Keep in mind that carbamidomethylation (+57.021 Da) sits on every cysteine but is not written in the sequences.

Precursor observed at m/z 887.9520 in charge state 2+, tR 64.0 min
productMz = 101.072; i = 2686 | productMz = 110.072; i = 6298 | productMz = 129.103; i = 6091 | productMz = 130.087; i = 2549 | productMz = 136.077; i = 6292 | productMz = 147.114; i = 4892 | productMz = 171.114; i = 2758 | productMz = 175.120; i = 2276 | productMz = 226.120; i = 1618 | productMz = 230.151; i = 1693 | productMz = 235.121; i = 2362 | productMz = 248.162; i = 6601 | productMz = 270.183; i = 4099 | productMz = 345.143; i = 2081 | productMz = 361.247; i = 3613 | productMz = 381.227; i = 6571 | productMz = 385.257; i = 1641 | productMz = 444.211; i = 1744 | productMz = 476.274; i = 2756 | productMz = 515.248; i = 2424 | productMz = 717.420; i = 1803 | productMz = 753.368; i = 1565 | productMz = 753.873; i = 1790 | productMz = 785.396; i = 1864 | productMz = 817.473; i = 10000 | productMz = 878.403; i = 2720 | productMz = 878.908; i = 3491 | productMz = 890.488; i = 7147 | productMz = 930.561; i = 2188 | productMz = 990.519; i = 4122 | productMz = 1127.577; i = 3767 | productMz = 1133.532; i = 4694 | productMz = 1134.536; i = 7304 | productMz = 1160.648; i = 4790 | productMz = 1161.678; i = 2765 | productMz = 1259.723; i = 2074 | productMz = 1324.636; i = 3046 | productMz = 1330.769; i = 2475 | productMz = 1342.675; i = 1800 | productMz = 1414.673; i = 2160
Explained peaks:
147.114: y1 +K
248.162: y2 +T
361.247: y3 +L
476.274: y4 +D
717.420: y6 +QL
990.519: y9 +SAD
1127.577: y10 +H
1342.675: y12 +SQ
753.368: y13 2+ +Y
171.114: b2 +LG
270.183: b3 +V
785.396: b7
1414.673: b13
129.103: y1-H2O
130.087: y1-NH3
230.151: y2-H2O
101.072: Imm-Q
110.072: Imm-H
136.077: Imm-Y
753.873: y13 2+ isotope
Potential peptides:
  LGVYSQHSADQLDLTK: 0.90
Formula: C77H123N21O27; Calculated mass: 1773.8897 Da; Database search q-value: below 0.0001; Protein match: ATP-binding cassette family ATPase (KRE30, Q5A2T2); Protein positions: 459-474; Residues the ladder does not order: L1-G2, S5-Q6, S8-D10, Q11-L12
Probably mixed in: AASDVAVTELPPTHPIR, 2+, precursor 887.48. Ions: y1 175.120, b4 345.143, y3 385.257, b5 444.211, b6 515.248, y7 817.473, y8 930.561, y10 1160.648, y11 1259.723

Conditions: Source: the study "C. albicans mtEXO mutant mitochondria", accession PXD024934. Species of origin: Candida albicans. Conditions of this sample: material: isolated mitochondria; extract: FASP trypsin digest. The peptides come from proteins digested with trypsin. MS instrument: LTQ Orbitrap Elite | fragmentation: HCD.